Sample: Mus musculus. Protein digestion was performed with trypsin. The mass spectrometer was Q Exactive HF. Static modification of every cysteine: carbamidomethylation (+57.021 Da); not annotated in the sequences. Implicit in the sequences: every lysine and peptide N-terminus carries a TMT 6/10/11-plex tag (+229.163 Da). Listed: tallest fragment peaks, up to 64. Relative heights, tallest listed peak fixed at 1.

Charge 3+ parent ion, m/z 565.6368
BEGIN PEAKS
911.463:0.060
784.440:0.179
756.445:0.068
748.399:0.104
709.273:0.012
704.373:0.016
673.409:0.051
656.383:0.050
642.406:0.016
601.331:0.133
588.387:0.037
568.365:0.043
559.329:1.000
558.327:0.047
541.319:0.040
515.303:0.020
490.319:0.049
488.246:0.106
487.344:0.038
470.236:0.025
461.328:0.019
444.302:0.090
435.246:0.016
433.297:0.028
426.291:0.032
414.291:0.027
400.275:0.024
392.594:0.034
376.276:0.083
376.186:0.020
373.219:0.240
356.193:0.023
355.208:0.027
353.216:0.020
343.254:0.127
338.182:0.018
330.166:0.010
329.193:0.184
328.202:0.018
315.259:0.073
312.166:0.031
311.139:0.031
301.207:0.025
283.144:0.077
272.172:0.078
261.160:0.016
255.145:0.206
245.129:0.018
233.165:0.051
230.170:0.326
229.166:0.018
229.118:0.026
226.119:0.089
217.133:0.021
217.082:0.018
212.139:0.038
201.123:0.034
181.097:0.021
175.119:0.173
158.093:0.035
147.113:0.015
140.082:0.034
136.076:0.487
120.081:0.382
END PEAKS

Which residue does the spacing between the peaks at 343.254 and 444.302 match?
The gap is 101.048, which matches threonine (T), residue mass 101.048.

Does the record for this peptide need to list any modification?
No modification to report.

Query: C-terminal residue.
The residue is arginine (R).

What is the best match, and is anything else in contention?
1. ITDPQYFLDTPR, near certain

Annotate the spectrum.
mz,ion
120.081,F immonium
136.076,Y immonium
158.093,y1-NH3
175.119,y1
201.123,internal LD-CO
217.082,internal TD
226.119,internal PQ
229.118,internal LD
230.170,intact tag
233.165,internal FL-CO
255.145,y2-NH3
261.160,internal FL
272.172,y2
283.144,internal YF-CO
311.139,internal YF
315.259,a1
330.166,internal LDT
343.254,b1
355.208,y3-H2O
356.193,y3-NH3
373.219,y3
376.186,internal FLD
426.291,b2-H2O
444.302,b2
470.236,y4-H2O
488.246,y4
541.319,b3-H2O
559.329,b3
601.331,y5
656.383,b4
748.399,y6
756.445,a5
784.440,b5
911.463,y7

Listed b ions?
b1, b2, b3, b4 and b5.

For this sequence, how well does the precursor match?
Theoretical m/z 565.6366; mass error +0.4 ppm.